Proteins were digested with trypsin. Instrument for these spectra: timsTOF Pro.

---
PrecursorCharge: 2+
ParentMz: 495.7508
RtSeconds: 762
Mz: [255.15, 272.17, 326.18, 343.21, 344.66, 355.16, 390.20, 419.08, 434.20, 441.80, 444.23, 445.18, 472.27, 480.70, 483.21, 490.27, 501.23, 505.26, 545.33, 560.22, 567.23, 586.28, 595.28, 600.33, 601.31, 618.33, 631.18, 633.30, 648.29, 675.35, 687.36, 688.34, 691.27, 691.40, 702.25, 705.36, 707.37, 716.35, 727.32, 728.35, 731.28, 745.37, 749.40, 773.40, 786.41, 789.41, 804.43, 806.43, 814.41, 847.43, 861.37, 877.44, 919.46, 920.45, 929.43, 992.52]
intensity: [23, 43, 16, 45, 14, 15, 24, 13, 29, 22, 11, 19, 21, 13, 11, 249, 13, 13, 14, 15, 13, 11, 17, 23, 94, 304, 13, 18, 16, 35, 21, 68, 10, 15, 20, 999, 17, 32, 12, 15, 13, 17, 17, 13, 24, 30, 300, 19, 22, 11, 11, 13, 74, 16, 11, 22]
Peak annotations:
- 272.17: y2 +PR
- 343.21: y3 +A
- 490.27: y4 +F
- 618.33: y5 +Q
- 705.36: y6 +S
- 648.29: b6
- 255.15: y2-NH3
- 326.18: y3-NH3
- 601.31: y5-NH3
- 687.36: y6-H2O
- 688.34: y6-NH3
- 355.16: b4-H2O
- 434.20: SQFA internal
- 444.23: QFAP internal
First choice: GDISQFAPR
Estimated confidence: near certain, 99%
Mods: none
Chemical formula: C43H67N13O14
Theoretical neutral mass: 989.4930 Da
Precursor mass error: -6.0 ppm
Explained intensity: 65%
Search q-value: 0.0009
Precursor neutral mass: 989.487 Da